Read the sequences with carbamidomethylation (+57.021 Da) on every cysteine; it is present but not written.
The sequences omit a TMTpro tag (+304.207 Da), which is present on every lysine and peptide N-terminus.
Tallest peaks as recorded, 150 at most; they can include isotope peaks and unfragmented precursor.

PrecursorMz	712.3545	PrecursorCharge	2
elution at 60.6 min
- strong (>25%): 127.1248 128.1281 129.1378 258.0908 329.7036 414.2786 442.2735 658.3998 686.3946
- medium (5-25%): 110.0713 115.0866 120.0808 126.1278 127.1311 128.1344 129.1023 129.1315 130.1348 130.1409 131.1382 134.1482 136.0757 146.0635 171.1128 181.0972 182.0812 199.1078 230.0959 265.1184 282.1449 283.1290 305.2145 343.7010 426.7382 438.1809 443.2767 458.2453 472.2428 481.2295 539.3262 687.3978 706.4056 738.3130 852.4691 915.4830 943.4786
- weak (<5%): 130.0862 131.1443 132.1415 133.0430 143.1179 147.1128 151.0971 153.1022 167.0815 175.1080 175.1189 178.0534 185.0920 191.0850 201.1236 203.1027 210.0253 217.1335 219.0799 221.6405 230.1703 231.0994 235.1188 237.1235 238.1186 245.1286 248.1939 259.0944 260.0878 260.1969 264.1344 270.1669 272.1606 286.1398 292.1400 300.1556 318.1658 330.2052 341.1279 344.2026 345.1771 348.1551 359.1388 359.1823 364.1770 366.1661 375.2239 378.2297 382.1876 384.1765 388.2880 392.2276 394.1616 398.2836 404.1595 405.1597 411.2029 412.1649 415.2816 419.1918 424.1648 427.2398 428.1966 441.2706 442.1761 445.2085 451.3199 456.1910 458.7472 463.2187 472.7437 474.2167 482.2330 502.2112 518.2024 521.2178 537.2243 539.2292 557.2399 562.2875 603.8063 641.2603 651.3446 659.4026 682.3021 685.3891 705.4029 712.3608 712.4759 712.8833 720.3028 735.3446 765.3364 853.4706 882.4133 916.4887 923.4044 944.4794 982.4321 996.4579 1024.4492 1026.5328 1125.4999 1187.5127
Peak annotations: y1 182.0812; y2 283.1290; y3 384.1765; y4 481.2295; y5 641.2603; y6 738.3130; y8 982.4321; b1 442.2735; b2 539.3262; b3 686.3946; b4++ 392.2276; b5 943.4786; b5++ 472.2428; y2-H2O 265.1184; y3-H2O 366.1661; y4-H2O 463.2187; y6-H2O 720.3028; b7-H2O++ 562.2875; a1 414.2786; a3 658.3998; a5 915.4830; PT-CO internal 171.1128; TT-CO internal 175.1080; PT-H2O internal 181.0972; TT-H2O internal 185.0920; PT internal 199.1078; TT internal 203.1027; PF-CO internal 217.1335; PC-CO internal 230.0959; PF internal 245.1286; PC internal 258.0908; PTT-H2O internal 282.1449; PTT internal 300.1556; CPT-H2O internal 341.1279; CPT internal 359.1388; FPC internal 405.1597; PCPT internal 456.1910; PFPC internal 502.2112; PCPTT internal 557.2399; immonium H 110.0713; immonium F 120.0808; immonium C(cam) 133.0430; immonium Y 136.0757; tag ion 305.2145; reporter 126.1278; reporter 127.1248; reporter 127.1311; reporter 128.1281; reporter 128.1344; reporter 129.1315; reporter 129.1378; reporter 130.1348; reporter 130.1409; reporter 131.1382; reporter 131.1443; reporter 132.1415; reporter 134.1482; PC-CO internal isotope 231.0994; PC internal isotope 259.0944; a1 isotope 415.2816; b1 isotope 443.2767; b5++ isotope 472.7437; y4 isotope 482.2330; a3 isotope 659.4026; b3 isotope 687.3978; a5 isotope 916.4887; b5 isotope 944.4794
Rank 1: HPFPCPTTY (firm)
Modifications: only the fixed ones | Chemical formula: C60[13C]7H95N13[15N]2O17S | Calculated mass: 1422.6927 Da | Share of listed intensity explained: 74% | Bond coverage: 8 of 8 | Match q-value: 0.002 | Protein match: NADPH--cytochrome P450 reductase (Por, P37040) | Species: Mus musculus | Measured neutral mass: 1422.694 Da | Residues whose order the peaks leave open: none

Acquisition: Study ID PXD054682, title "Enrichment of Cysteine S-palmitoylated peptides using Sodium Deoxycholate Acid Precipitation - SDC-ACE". The study's record names Acyrthosiphon pisum and Mus musculus. Enzyme used for proteolysis: trypsin. Precursors were fragmented using HCD.